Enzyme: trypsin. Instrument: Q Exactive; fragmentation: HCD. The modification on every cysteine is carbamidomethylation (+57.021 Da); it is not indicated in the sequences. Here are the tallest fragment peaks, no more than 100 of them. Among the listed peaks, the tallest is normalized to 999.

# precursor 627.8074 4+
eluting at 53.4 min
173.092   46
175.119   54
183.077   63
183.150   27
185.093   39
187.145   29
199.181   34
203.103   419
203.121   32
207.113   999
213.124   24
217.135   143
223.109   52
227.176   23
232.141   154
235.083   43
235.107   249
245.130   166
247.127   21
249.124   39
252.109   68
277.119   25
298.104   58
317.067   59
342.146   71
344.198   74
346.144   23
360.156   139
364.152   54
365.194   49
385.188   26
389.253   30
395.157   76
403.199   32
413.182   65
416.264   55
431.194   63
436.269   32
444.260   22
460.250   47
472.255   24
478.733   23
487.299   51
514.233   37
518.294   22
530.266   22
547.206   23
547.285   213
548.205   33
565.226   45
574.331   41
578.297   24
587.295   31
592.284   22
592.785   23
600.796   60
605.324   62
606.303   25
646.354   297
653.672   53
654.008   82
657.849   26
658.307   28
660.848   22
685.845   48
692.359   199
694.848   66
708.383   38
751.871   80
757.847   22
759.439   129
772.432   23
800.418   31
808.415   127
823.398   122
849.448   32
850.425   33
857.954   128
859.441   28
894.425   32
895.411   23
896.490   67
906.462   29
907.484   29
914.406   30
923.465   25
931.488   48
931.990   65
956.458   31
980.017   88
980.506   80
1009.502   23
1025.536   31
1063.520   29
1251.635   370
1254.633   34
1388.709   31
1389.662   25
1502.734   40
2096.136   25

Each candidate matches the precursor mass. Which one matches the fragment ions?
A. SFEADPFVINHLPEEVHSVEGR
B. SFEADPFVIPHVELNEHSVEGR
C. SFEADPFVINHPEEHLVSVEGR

SFEADPFVINHPEEHLVSVEGR, candidate C. For the b and y ions, the match counts are 17 for A, 13 for B and 20 for C.

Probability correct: 0.99
Identified fragments:
mz,ion
175.119,y1
232.141,y2
460.250,y4
547.285,y5
646.354,y6
759.439,y7
896.490,y8
1025.536,y9
1251.635,y11
1388.709,y12
694.848,y12++
1502.734,y13
751.871,y13++
808.415,y14++
857.954,y15++
931.488,y16++
980.017,y17++
653.672,y17+++
235.107,b2
364.152,b3
530.266,y5-NH3
685.845,y12-H2O++
849.448,y15-NH3++
346.144,b3-H2O
207.113,a2
217.135,internal PF-CO
245.130,internal PF
249.124,internal FE-CO
252.109,internal NH
277.119,internal FE
344.198,internal PFV
360.156,internal DPF
365.194,internal INH
431.194,internal ADPF
708.383,internal PFVINH
654.008,y17+++ iso1
931.990,y16++ iso1